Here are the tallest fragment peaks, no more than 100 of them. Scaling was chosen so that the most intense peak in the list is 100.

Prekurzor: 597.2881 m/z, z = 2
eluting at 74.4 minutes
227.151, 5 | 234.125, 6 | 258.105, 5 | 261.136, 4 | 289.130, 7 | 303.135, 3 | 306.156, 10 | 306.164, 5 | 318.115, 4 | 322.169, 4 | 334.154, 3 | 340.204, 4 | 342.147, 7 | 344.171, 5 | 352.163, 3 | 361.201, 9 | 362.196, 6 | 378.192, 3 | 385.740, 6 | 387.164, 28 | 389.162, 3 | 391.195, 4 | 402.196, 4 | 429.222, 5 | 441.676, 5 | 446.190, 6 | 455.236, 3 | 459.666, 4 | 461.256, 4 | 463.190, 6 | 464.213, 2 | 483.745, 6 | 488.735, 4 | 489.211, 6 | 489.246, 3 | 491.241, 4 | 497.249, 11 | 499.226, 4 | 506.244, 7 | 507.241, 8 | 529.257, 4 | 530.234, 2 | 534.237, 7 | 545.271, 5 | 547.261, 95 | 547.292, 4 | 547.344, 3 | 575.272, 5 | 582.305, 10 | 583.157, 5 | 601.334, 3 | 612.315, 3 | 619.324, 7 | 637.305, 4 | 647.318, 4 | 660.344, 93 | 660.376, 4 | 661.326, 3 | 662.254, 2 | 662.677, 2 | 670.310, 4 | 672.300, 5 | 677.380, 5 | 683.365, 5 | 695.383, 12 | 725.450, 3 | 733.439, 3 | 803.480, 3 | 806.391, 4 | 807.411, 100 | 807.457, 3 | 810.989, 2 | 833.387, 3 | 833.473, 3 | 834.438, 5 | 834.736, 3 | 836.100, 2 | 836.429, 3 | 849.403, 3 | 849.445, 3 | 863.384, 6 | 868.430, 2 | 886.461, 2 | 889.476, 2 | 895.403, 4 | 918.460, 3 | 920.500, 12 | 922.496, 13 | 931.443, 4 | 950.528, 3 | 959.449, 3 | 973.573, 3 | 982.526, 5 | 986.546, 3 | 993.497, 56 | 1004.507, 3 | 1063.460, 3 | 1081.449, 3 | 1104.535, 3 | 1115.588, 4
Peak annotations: y6 807.411 | y4 547.261 | y5 660.344 | y7 993.497 | b3 387.164 | y7^2+ 497.249 | y2 361.201 | b4 534.237 | a5 619.324 | y2-NH3 344.171 | b5 647.318 | y4-H2O 529.257 | y7-NH3^2+ 488.735 | y5-NH3^2+ 322.169 | y8-H2O 1104.535 | int. WF 334.154 | b7 833.387 | y4-NH3 530.234
What it could be:
  AEWFIGEWR, probability 99%
PTMs: none
Theoretical neutral mass: 1192.5665 Da
Precursor mass error: -4.1 ppm
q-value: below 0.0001
Protein: Hypothetical lipoprotein (Fjoh_2286, A5FHL3)
Residues: 41-49
Measured neutral mass: 1192.562 Da

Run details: This one is from Flavobacterium johnsoniae. Recorded for this sample: medium: CYE medium. Peptides were generated by digestion with trypsin. Note that the instrument was timsTOF Pro.